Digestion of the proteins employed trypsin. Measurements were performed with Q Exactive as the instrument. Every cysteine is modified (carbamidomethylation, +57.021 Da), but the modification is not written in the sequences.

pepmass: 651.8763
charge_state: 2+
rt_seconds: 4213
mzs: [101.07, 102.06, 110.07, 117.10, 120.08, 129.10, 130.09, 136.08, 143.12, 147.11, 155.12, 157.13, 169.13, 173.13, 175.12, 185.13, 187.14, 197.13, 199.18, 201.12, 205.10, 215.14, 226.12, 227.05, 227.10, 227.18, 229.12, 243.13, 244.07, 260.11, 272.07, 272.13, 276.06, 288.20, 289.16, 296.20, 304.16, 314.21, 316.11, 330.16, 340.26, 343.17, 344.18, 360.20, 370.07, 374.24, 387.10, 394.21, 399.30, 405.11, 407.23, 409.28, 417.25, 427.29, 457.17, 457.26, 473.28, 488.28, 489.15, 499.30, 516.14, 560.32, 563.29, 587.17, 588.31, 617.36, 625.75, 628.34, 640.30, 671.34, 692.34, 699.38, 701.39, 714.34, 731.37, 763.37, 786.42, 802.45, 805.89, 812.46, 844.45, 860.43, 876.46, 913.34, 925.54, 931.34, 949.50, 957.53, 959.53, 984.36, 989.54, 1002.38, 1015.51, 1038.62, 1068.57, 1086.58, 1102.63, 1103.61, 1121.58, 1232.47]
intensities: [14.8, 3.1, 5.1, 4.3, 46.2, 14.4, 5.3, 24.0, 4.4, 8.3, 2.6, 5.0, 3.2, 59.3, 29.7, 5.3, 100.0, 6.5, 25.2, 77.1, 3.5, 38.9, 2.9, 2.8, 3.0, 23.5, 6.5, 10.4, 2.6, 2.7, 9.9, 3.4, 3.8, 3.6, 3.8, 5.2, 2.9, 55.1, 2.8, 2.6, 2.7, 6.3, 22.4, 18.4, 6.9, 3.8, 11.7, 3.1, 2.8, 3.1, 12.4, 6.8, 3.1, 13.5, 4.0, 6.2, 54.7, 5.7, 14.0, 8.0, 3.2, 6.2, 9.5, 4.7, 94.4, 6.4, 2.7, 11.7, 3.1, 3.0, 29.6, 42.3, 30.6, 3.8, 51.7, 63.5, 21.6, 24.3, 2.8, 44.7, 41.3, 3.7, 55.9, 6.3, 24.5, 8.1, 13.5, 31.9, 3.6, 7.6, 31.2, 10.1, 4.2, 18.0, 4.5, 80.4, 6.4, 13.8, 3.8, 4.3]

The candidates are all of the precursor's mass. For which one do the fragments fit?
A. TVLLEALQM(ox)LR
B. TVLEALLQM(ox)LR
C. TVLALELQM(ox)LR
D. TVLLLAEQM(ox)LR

It is D, TVLLLAEQM(ox)LR. Ion types: b and y; matched: 9 for A, 7 for B, 7 for C and 11 for D.

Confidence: 99%
Labelled peaks: 201.12 b2, 763.37 y6, 173.13 a2, 876.46 y7, 314.21 b3, 812.46 y7-CH4SO, 699.38 y6-CH4SO, 989.54 y8, 175.12 y1, 692.34 y5, 925.54 y8-CH4SO, 101.07 Imm-Q, 427.29 b4, 628.34 y5-CH4SO, 563.29 y4, 499.30 y4-CH4SO, 409.28 b4-H2O, 1102.63 y9, 296.20 b3-H2O, 288.20 y2, 102.06 Imm-E, 399.30 a4, 340.26 int. LLL